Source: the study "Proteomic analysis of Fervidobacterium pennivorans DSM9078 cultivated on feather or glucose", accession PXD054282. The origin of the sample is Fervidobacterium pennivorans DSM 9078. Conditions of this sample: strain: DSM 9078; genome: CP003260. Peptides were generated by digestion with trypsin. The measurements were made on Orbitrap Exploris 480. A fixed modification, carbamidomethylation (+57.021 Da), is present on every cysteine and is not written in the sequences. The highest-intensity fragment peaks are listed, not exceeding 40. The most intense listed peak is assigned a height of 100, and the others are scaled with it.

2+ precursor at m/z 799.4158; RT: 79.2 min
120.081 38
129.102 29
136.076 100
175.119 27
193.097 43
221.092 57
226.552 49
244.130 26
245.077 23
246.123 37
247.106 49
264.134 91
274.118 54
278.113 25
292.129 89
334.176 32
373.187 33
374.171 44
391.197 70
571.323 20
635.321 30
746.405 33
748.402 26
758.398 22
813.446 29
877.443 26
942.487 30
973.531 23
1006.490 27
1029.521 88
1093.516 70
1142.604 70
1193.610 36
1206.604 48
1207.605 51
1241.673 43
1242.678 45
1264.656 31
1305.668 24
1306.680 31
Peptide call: GYIAGYNIAQELTGK
Certainty: 85%
Mods: none
Formula: C72H112N18O23
Precursor mass error: +1.4 ppm
Intensity explained: 32%
Cleavages seen: 5 of 14
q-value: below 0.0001
Protein: Thioredoxin reductase (Ferpe_0870, H9UBU1)
Protein's organism: Fervidobacterium pennivorans
Observed mass: 1596.817 Da
Specificity: one end was not made by the enzyme
Assignments:
  136.076 imm(Y)
  292.129 AGY internal
  391.197 YNI internal
  221.092 b2
  193.097 a2
  1193.610 y11
  746.405 y7
  334.176 b3
  1264.656 y12
  129.102 y1-H2O
  973.531 y9